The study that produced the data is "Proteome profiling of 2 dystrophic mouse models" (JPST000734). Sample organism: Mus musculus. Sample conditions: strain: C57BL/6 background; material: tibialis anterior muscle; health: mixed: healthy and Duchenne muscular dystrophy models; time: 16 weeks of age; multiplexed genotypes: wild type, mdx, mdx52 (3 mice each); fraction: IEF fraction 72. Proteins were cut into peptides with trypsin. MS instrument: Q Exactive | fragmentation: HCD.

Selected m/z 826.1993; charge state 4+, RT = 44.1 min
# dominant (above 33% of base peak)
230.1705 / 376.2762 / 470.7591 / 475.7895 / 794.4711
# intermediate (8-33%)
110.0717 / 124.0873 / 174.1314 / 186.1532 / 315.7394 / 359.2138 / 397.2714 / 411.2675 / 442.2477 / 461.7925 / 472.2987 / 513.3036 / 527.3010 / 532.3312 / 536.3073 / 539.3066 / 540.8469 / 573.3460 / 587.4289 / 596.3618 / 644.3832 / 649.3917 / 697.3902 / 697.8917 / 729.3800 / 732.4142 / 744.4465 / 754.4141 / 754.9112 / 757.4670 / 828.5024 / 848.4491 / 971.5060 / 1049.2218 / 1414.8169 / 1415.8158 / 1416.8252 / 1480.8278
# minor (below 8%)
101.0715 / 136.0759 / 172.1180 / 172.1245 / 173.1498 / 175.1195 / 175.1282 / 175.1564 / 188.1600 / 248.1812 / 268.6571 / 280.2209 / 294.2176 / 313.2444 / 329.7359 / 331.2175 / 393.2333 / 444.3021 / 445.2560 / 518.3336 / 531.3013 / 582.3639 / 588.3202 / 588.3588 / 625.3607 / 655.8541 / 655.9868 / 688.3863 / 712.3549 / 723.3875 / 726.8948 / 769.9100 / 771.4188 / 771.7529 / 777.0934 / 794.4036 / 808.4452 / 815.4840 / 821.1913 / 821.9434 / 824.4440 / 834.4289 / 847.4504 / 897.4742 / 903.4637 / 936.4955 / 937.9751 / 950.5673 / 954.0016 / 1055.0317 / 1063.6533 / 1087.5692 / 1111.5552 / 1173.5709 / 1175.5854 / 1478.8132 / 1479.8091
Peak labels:
376.2762 y1
848.4491 y9 2+
587.4289 b1
294.2176 b1 2+
329.7359 b2 2+
411.2675 b3 2+
950.5673 b4
475.7895 b4 2+
1063.6533 b5
532.3312 b5 2+
596.3618 b6 2+
697.3902 b8 2+
754.4141 b9 2+
1111.5552 y7-CH4SO
688.3863 b8-H2O 2+
821.9434 precursor-NH3 4+
101.0715 Imm-Q
136.0759 Imm-Y
230.1705 intact tag
697.8917 b8 2+ isotope
754.9112 b9 2+ isotope
Best candidate: [TMT6plex]-K[TMT6plex]AYELQSDNVYK[TMT6plex]SDLEWM[Oxidation]K[TMT6plex] plus a sodium ion in place of a proton (+21.982 Da), site not determined - 70%; [TMT6plex]-K[TMT6plex]AYELQSDNVYK[TMT6plex]SDLEW[Oxidation]MK[TMT6plex] with a sodium ion in place of a proton (+21.982 Da); the site is not settled - 20%
Source protein: Nebulin (Neb, A0A571BF58); Position in protein: 4341-4359; Species: Mus musculus